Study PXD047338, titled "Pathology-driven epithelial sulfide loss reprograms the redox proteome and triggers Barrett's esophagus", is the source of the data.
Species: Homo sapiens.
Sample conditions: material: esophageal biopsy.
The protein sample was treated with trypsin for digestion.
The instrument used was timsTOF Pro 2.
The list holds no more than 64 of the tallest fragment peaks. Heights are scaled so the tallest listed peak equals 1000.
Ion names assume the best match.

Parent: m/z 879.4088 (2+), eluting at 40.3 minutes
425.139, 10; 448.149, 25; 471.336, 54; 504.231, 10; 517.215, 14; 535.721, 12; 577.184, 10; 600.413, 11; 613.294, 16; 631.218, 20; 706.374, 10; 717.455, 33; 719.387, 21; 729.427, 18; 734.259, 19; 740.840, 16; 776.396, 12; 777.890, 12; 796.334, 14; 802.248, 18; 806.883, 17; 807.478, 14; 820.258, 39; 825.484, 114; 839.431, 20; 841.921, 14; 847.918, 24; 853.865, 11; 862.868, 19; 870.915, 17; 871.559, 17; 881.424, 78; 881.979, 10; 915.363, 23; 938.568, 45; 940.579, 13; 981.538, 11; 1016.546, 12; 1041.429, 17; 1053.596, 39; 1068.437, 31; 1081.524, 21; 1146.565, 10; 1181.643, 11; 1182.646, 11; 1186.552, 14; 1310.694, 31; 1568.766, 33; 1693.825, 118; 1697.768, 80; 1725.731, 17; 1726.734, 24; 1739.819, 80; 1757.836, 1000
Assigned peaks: 1757.836 p; 825.484 y7; 471.336 y4; 938.568 y8; 1053.596 y9; 820.258 b6; 1568.766 y13; 1310.694 y11; 802.248 b6-H2O; 870.915 p-NH3++; 807.478 y7-H2O; 776.396 y13-NH3++; 1182.646 y10 M+1; 1181.643 y10; 577.184 b4
ID: [Acetyl]-M[Oxidation]EEEQDLPEQPVKK (confidence 99%)
Elemental formula: C74H120N18O29S
Calculated monoisotopic mass: 1756.8189 Da
Mass error: -9.0 ppm
Matched intensity: 61%
Bond coverage: 7 of 13
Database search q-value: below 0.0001
Protein's organism: Homo sapiens
Stretches of unproven order: P8-Q10, P11-K14